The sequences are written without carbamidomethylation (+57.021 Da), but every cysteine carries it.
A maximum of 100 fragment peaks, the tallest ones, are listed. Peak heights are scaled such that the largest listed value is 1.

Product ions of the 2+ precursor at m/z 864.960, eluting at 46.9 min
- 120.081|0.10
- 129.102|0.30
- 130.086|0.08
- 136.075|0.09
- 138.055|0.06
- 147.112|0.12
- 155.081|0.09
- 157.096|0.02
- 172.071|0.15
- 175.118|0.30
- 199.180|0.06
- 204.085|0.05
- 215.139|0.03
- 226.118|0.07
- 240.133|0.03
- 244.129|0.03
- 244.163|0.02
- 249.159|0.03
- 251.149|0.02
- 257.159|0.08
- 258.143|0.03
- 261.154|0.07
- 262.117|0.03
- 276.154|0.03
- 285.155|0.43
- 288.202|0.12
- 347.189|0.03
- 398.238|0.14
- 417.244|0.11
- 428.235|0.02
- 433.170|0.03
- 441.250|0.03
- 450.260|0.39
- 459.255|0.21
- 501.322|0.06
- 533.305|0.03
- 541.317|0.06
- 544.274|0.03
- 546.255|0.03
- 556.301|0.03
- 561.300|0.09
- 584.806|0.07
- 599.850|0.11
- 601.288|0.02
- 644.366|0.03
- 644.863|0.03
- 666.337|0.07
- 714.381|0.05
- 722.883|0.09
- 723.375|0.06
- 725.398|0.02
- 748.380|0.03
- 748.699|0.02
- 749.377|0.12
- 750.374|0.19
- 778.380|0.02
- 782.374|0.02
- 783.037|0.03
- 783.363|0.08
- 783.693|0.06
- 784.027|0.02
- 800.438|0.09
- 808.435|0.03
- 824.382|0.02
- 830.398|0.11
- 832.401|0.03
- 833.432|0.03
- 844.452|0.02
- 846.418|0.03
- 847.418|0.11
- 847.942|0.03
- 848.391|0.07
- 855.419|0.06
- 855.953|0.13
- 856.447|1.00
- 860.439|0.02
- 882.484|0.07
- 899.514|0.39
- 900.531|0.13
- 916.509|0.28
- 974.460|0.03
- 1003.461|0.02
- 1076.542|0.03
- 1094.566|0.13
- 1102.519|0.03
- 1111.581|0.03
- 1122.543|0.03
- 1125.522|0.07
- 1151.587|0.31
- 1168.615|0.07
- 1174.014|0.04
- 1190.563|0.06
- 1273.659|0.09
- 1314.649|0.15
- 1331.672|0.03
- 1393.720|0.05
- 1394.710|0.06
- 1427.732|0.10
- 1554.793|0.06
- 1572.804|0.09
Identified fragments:
856.45 → precursor-NH3^2+
285.16 → b3
899.51 → y7
450.26 → y7^2+
1151.59 → y10-NH3
175.12 → y1
172.07 → b2
1314.65 → y11-NH3
398.24 → b4
855.95 → precursor-H2O^2+
1094.57 → y9-NH3
830.40 → b8
1427.73 → y12-NH3
155.08 → internal-GP
561.30 → b5
136.08 → imm(Y)
722.88 → y12^2+
257.16 → a3
584.81 → y10^2+
1168.62 → y10
666.34 → y11^2+
882.48 → y7-NH3
1554.79 → b14
541.32 → y4-NH3
556.30 → y9^2+
533.31 → a5
1111.58 → y9
544.27 → b5-NH3
433.17 → internal-YGPD
1331.67 → y11
428.24 → y3-NH3
601.29 → b6-NH3
Putative peptide: NGILYGPDNQVLNRR
ID confidence: 0.99
Alternative assignments: none close
Chemical formula: C74H121N25O23
Monoisotopic mass: 1727.9067 Da
Explained intensity: 53%
Backbone bonds with an ion: 7 of 14
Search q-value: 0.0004
Order not shown by the fragments: N1-G2, P7-D8, N9-R14

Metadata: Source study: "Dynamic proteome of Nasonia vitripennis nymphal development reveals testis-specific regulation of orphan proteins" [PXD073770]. Species of origin: Nasonia vitripennis. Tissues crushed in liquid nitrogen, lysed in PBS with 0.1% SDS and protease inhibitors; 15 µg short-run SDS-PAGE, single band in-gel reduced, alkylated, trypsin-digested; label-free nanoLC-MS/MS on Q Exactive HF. Proteolysis: trypsin. Mass spectrometer used: Q Exactive HF.